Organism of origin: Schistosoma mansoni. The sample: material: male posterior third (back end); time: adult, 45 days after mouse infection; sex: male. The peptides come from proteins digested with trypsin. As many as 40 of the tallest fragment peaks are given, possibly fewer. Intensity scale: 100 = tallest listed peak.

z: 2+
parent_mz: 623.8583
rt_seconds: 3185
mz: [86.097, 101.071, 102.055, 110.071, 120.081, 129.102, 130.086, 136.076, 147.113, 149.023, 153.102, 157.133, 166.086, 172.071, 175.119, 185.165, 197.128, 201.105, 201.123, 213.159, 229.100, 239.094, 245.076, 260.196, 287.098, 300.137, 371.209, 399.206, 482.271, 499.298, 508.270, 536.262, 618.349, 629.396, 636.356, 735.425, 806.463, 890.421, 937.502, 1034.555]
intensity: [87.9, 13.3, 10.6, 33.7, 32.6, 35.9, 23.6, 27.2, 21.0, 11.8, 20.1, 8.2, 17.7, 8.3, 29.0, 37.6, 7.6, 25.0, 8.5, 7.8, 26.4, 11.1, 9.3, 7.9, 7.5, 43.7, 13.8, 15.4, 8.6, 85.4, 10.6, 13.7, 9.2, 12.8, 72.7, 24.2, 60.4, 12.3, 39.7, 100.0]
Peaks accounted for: 175.119 y1 +R | 499.298 y5 | 636.356 y6 +H | 735.425 y7 +V | 806.463 y8 +A | 937.502 y9 +M | 1034.555 y10 +P | 213.159 b2 +VI | 482.271 y5-NH3 | 185.165 a2 | 201.105 int. PM-CO | 229.100 int. PM | 300.137 int. PMA | 399.206 int. PMAV | 536.262 int. PMAVH | 86.097 L/I immonium | 110.071 H immonium
Potential peptides:
- VIPMAVHPGAVR: 0.99
Modified residues: none | Chemical formula: C56H95N17O13S | Calculated monoisotopic mass: 1245.7016 Da | Intensity explained: 68% | Bond coverage: 7 of 11 | Residues whose order the peaks leave open: V1-I2, P8-V11